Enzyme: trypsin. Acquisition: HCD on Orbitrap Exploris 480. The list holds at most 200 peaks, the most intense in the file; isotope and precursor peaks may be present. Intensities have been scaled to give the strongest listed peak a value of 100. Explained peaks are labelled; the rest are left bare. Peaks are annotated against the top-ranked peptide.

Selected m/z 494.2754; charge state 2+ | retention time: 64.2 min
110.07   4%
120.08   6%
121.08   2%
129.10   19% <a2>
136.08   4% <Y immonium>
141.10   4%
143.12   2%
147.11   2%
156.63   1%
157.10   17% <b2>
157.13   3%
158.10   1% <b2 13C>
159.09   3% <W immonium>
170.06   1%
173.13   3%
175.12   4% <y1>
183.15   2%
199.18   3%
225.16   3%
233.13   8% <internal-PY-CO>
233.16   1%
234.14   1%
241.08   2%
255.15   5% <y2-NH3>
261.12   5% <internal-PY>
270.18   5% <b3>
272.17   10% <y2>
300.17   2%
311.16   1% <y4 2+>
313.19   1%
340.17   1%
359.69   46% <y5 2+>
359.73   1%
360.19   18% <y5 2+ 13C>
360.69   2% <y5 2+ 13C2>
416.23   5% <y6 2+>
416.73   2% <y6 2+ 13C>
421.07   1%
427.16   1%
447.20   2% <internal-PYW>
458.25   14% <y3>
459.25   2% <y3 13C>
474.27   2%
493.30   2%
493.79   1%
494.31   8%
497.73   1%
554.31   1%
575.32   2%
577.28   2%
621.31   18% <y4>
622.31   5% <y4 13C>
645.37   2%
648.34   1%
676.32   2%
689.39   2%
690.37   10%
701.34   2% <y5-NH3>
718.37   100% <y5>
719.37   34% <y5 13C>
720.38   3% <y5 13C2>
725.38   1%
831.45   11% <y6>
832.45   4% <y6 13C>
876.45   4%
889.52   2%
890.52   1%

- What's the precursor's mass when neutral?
  Result 986.536 Da; calc: (m/z − 1.00728) × 2.

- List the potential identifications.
  GVLPYWPR
Conf.: 0.99

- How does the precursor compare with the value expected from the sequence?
  The computed m/z is 494.2742; the error is therefore +2.5 ppm.